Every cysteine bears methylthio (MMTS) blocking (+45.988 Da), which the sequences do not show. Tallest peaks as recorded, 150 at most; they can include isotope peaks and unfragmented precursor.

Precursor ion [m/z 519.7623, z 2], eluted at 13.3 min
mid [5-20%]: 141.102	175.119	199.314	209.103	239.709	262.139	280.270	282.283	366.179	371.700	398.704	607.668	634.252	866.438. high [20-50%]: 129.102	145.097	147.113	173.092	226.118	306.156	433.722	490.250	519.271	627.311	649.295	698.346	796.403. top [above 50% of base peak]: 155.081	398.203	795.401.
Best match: ATAPAHVEDK
Posterior probability: 0.99
PTMs: none | Elemental formula: C44H71N13O16 | Calculated mass: 1037.5142 Da | Matched intensity: 84% | Backbone bonds with an ion: 7 of 9 | Source protein: Uncharacterized protein (AXG93_4888s1070, A0A176VH96) | Organism: Marchantia polymorpha
What each peak is: 129.10: y1-H2O; 145.10: a2; 147.11: y1; 155.08: b2-H2O; 173.09: b2; 209.10: int AH; 226.12: b3-H2O; 262.14: y2; 306.16: int PAH; 366.18: int HVE; 398.20: y7^2+; 398.70: y7^2+ isotope; 433.72: y8^2+; 490.25: y4; 627.31: y5; 649.30: int PAHVED; 698.35: y6; 795.40: y7; 796.40: y7 isotope; 866.44: y8

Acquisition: Organism(s): Marchantia polymorpha. The proteins were cleaved with trypsin. Which instrument and fragmentation? Orbitrap Exploris 480 and HCD.